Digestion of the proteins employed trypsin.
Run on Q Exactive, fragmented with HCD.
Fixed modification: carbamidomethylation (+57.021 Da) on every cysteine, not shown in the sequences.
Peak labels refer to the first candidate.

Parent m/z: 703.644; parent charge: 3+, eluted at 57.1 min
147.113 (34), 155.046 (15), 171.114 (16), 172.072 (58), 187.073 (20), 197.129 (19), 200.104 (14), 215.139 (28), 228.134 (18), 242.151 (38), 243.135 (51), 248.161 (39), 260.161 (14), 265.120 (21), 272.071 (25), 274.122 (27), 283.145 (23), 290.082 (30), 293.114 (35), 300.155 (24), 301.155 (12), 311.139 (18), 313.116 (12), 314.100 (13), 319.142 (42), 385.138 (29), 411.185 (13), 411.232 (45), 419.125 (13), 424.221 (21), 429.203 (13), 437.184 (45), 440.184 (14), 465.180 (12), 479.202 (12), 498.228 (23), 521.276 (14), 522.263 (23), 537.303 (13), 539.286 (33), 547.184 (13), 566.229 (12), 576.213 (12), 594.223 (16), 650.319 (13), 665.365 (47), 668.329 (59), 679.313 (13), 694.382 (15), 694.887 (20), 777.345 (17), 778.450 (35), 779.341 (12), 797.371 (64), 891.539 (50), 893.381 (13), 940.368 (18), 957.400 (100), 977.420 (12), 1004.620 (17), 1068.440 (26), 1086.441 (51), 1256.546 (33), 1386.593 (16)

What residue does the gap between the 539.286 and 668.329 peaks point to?
They sit 129.043 apart, and that matches glutamate (E) (residue mass 129.043).

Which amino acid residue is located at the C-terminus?
Lysine (K)

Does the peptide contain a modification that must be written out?
Negative.

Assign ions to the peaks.
y1 +K = 147.113, y2 +T = 248.161, y3 +Y = 411.232, y4 +Q = 539.286, y5 +E = 668.329, y6 +E = 797.371, y7 +C = 957.400, y7^2 = 479.202, y8 +E = 1086.441, y10 +GL = 1256.546, b2 +GN = 172.072, b3 +F = 319.142, y4-H2O = 521.276, y4-NH3 = 522.263, y5-H2O = 650.319, y7-NH3 = 940.368, y8-H2O = 1068.440, b2-NH3 = 155.046, b4-NH3 = 465.180, b5-NH3 = 594.223, b8-NH3 = 893.381, internal-GL = 171.114, internal-EG = 187.073, internal-EI-CO = 215.139, internal-EI = 243.135, internal-YT = 265.120, internal-EC-H2O = 272.071, internal-FY-CO = 283.145, internal-EC = 290.082, internal-YE = 293.114, internal-IEG = 300.155, internal-FY = 311.139, internal-ECE = 419.125, internal-EIEG = 429.203, internal-FYE = 440.184, internal-CEEQ = 547.184

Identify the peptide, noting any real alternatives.
GNFYEIEGLECEEQYTK, very strong, 99%

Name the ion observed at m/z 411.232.
m/z 411.232 corresponds to y3, i.e. the last 3 residues (YTK), charge 1+.

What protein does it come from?
Serine carboxypeptidase-like 20 (SCPL20, Q8L7B2, Arabidopsis thaliana), residues 256 to 272 (other genes whose proteins hold it: 4).

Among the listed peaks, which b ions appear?
b2 and b3.